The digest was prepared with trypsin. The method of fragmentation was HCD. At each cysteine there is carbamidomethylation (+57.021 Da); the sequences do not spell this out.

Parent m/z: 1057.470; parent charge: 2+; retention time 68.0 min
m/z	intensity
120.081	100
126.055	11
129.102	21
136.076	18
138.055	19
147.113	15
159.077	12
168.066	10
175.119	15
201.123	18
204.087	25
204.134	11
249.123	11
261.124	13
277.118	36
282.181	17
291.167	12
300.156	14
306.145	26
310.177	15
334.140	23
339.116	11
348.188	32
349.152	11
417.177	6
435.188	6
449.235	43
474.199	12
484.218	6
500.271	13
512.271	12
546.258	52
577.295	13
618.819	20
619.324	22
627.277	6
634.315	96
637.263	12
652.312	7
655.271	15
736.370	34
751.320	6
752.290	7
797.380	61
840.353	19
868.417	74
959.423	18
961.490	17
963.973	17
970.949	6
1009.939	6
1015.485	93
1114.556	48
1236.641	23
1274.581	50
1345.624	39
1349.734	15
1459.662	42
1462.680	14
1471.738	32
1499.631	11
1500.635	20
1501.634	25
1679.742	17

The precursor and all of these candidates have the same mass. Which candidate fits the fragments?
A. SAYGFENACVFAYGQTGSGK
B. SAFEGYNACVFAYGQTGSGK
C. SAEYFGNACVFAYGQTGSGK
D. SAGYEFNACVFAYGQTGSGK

Answer: B (SAFEGYNACVFAYGQTGSGK). Looking at matched b and y ions, we get 17 for A, 20 for B, 17 for C and 17 for D.

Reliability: confident, 99%
Annotation: 147.113 y1+; 204.134 y2+; 291.167 y3+; 348.188 y4+; 449.235 y5+; 577.295 y6+; 634.315 y7+; 797.380 y8+; 868.417 y9+; 1015.485 y10+; 1114.556 y11+; 1274.581 y12+; 1345.624 y13+; 1459.662 y14+; 1679.742 y16+; 159.077 b2+; 306.145 b3+; 435.188 b4+; 655.271 b6+; 840.353 b8+; 129.102 y1-H2O+; 417.177 b4-H2O+; 474.199 b5-H2O+; 637.263 b6-H2O+; 752.290 b7-NH3+; 627.277 a6+; 249.123 internal-FE-CO; 277.118 internal-FE; 334.140 internal-FEG; 349.152 internal-YNA; 120.081 imm(F); 136.076 imm(Y)